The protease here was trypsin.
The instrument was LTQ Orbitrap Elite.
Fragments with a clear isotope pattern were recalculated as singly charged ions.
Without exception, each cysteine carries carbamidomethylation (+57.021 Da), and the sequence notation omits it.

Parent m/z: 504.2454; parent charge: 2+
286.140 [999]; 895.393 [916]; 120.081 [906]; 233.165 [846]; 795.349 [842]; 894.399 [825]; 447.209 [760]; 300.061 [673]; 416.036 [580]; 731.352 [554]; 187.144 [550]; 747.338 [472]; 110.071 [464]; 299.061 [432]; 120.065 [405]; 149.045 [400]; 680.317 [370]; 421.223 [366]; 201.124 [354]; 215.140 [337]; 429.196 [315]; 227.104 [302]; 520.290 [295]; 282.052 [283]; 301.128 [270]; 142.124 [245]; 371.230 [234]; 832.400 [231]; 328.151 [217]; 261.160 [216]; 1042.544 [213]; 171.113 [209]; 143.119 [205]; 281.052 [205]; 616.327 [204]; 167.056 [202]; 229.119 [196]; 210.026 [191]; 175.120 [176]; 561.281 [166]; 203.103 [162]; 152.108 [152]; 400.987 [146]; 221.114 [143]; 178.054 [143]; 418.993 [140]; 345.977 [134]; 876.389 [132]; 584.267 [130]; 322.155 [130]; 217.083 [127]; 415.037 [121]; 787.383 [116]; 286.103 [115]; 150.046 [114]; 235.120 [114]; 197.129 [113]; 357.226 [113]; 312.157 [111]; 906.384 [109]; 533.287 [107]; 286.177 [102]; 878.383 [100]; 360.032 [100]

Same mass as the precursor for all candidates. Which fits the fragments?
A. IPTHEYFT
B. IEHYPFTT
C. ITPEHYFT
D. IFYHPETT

D fits best. Matched b and y ions by option: 2 for A, 4 for B, 3 for C and 9 for D.

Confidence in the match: 0.99
Assigned peaks: 120.065 (y1 +T), 221.114 (y2 +T), 447.209 (y4 +PE), 584.267 (y5 +H), 747.338 (y6 +Y), 894.399 (y7 +F), 261.160 (b2 +IF), 561.281 (b4 +YH), 787.383 (b6 +PE), 203.103 (y2-18), 429.196 (y4-18), 876.389 (y7-18), 233.165 (a2), 533.287 (a4), 328.151 (internal PET), 110.071 (imm H), 120.081 (imm F)